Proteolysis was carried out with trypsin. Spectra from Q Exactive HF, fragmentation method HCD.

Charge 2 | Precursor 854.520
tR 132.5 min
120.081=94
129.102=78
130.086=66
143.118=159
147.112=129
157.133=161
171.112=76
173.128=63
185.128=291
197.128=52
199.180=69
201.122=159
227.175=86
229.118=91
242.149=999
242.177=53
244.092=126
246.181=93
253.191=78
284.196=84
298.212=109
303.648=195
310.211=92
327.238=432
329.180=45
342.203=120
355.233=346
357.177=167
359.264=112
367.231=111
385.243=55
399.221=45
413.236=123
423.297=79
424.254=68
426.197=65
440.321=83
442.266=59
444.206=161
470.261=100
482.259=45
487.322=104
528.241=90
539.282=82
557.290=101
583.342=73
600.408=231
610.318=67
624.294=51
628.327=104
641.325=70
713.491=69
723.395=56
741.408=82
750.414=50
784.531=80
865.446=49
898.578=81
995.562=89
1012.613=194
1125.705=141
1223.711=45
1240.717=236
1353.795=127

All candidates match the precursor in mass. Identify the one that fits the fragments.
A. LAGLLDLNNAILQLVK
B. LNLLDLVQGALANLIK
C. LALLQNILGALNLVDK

LAGLLDLNNAILQLVK, candidate A. b and y ions with a match: 16 for A, 2 for B and 3 for C.

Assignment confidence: 0.99
Fragment ions:
129.102,y1-H2O
130.086,y1-NH3
143.118,internal GL-CO
147.112,y1
157.133,a2
171.112,internal GL
185.128,b2
199.180,internal LL-CO
201.122,internal LD-CO
227.175,internal LL
229.118,internal LD
242.149,b3
246.181,y2
284.196,internal GLL
298.212,internal AIL
327.238,a4
342.203,internal LLD
355.233,b4
359.264,y3
399.221,internal GLLD
487.322,y4
583.342,b6
600.408,y5
713.491,y6
784.531,y7
898.578,y8
1012.613,y9
1125.705,y10
1240.717,y11
1353.795,y12